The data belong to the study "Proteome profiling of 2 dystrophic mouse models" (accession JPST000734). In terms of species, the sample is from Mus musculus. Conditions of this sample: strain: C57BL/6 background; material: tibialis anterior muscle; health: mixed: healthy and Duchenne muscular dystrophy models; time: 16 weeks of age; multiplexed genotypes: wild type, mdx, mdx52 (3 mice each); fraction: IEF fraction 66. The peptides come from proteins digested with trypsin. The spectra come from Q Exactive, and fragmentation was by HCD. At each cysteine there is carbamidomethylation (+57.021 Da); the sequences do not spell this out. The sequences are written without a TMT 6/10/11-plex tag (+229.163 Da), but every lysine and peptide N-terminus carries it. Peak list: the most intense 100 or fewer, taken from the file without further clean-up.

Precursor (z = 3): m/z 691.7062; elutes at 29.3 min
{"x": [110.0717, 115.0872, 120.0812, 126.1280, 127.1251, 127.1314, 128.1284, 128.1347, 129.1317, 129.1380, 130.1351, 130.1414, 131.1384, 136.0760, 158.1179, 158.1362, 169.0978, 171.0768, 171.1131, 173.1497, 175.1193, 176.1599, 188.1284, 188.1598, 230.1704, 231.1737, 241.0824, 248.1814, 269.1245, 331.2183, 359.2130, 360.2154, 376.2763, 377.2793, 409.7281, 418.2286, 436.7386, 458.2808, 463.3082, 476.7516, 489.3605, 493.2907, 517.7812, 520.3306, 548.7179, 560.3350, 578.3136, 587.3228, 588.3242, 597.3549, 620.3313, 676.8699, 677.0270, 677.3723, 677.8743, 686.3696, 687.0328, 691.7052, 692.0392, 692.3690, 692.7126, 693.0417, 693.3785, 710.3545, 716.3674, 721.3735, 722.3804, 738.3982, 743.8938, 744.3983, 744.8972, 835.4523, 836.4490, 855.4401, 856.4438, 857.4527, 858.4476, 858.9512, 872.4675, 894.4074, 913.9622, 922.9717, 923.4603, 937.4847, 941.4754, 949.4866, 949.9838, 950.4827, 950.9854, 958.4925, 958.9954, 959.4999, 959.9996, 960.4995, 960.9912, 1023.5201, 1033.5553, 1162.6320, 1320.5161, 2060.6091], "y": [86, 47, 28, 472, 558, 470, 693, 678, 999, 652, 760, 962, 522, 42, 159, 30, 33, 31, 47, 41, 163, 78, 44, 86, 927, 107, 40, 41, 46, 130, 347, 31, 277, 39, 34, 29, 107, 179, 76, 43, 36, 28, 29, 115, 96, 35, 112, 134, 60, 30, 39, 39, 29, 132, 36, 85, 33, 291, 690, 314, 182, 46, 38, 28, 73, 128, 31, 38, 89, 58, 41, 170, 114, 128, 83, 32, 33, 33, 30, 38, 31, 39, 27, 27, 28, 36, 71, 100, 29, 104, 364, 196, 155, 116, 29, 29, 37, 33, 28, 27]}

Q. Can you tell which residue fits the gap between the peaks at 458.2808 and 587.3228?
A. The residue matching the gap of 129.0420 is glutamate (E), residue mass 129.0426.

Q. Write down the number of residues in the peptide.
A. It has 14 residues.

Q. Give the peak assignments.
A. 376.2763 y1 +K, 463.3082 y2 +S, 520.3306 y3 +G, 738.3982 y4 +W[Dioxidation], 835.4523 y5 +P, 418.2286 y5(2+), 1033.5553 y7 +PT, 743.8938 y11(2+), 359.2130 b1 +E, 458.2808 b2 +V, 587.3228 b3 +E, 716.3674 b4 +E, 872.4675 b5 +R, 436.7386 b5(2+), 721.3735 y4-17, 855.4401 b5-17, 476.7516 b6-17(2+), 331.2183 a1, 691.7052 precursor(3+), 230.1704 cleaved tag, 126.1280 reporter, 127.1251 reporter, 127.1314 reporter, 128.1284 reporter, 128.1347 reporter, 129.1317 reporter, 129.1380 reporter, 130.1351 reporter, 130.1414 reporter, 131.1384 reporter, 231.1737 cleaved tag M+1, 360.2154 b1 M+1, 377.2793 y1 M+1, 588.3242 b3 M+1, 692.0392 precursor(3+) M+1, 692.3690 precursor(3+) M+2, 722.3804 y4-17 M+1, 744.3983 y11(2+) M+1, 744.8972 y11(2+) M+2, 836.4490 y5 M+1, 856.4438 b5-17 M+1, 857.4527 b5-17 M+2

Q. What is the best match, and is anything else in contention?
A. EVEERPAPTPW[Dioxidation]GSK - 90%